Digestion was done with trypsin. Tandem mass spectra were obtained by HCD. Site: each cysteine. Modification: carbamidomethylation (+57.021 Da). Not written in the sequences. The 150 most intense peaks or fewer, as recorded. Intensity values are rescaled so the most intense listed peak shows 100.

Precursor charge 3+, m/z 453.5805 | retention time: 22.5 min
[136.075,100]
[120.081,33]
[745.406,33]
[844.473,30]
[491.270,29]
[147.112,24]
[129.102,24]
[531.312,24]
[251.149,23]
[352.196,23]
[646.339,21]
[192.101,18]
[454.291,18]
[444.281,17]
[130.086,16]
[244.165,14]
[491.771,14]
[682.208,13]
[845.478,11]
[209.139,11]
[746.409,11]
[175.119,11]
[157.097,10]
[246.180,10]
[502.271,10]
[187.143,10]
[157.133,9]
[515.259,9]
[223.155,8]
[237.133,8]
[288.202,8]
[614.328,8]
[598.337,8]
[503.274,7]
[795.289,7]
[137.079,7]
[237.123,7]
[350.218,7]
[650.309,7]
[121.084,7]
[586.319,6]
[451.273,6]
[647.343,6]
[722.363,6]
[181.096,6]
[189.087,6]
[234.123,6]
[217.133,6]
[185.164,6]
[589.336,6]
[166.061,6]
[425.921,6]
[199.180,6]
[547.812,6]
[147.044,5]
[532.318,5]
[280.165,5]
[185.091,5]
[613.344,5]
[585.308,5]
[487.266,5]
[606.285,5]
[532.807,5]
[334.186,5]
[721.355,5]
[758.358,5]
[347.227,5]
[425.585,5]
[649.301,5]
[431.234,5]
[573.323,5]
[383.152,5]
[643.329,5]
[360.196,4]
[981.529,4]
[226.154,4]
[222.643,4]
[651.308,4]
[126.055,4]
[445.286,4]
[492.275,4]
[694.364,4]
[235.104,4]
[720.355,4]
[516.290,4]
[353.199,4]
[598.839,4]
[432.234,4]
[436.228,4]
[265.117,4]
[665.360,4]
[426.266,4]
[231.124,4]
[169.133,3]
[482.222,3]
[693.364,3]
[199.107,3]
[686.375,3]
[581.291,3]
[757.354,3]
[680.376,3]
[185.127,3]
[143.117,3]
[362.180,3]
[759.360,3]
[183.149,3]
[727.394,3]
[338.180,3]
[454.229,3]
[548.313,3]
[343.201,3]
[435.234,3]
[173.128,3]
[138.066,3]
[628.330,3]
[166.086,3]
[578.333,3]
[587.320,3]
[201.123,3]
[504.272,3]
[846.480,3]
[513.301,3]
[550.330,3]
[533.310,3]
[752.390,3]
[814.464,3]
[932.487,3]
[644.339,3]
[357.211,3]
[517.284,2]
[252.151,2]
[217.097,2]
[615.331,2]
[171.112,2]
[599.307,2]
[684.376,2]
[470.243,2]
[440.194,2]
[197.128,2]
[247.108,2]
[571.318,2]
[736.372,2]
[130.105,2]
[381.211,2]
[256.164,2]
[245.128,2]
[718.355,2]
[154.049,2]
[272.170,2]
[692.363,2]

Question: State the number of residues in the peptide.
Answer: 12 residues in total.

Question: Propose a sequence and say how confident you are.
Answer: YTLHVVDSPTVK (prob. 99%)

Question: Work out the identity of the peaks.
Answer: 136.075 Y immonium, 745.406 y7, 844.473 y8, 491.270 y9²⁺, 147.112 y1, 129.102 y1-H2O, 531.312 y5, 251.149 int(LH), 352.196 int(TLH), 646.339 y6, 444.281 y4, 130.086 y1-NH3, 491.771 y9²⁺ M+1, 845.478 y8 M+1, 209.139 int(HV-CO), 746.409 y7 M+1, 157.097 int(SP-CO), 246.180 y2, 515.259 b4, 223.155 int(LH-CO), 237.133 int(HV), 614.328 b5, 598.337 y11²⁺, 137.079 Y immonium M+1, 237.123 a2, 350.218 int(LHV), 647.343 y6 M+1, 181.096 int(PT-H2O), 547.812 y10²⁺, 532.318 y5 M+1, 185.091 int(SP), 487.266 a4, 334.186 int(TLH-H2O), 347.227 y3, 981.529 y9, 222.643 y4²⁺, 445.286 y4 M+1, 492.275 y9²⁺ M+2, 353.199 int(TLH) M+1, 598.839 y11²⁺ M+1, 265.117 b2, 426.266 y4-H2O, 199.107 int(PT), 727.394 y7-H2O, 548.313 y10²⁺ M+1, 173.128 int(TV-CO), 628.330 y6-H2O, 201.123 int(TV), 846.480 y8 M+2, 513.301 y5-H2O, 252.151 int(LH) M+1, 615.331 b5 M+1, 171.112 int(PT-CO), 247.108 b2-H2O, 130.105 y1-H2O M+1